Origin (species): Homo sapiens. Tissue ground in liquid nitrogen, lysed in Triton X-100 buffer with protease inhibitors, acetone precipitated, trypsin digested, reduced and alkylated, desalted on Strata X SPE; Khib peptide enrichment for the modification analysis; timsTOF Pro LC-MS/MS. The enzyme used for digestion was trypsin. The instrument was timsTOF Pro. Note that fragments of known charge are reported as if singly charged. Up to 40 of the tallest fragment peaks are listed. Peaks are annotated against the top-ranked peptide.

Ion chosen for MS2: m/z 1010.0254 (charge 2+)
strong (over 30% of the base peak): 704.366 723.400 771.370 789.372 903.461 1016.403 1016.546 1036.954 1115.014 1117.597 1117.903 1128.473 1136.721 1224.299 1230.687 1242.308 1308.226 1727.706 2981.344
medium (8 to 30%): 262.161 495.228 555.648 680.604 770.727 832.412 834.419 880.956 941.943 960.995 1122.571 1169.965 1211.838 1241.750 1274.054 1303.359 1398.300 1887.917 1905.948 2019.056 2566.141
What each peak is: 832.412 [y7] | 903.461 [y8] | 1016.546 [y9] | 1117.597 [y10] | 1230.687 [y11] | 1905.948 [y17] | 789.372 [b7] | 1887.917 [y17-H2O] | 771.370 [b7-H2O] | 2019.056 [prec]
Top candidate: LFLDGDQLTLADC[Carbamidomethyl]SLLPK
ID confidence: 0.90
Formula: C90H147N21O29S | Theoretical neutral mass: 2018.0394 Da | Explained intensity: 36% | Backbone bonds with an ion: 6 of 17 | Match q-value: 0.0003 | Organism: Homo sapiens | Residues whose order the peaks leave open: F2-Q7, D12-K18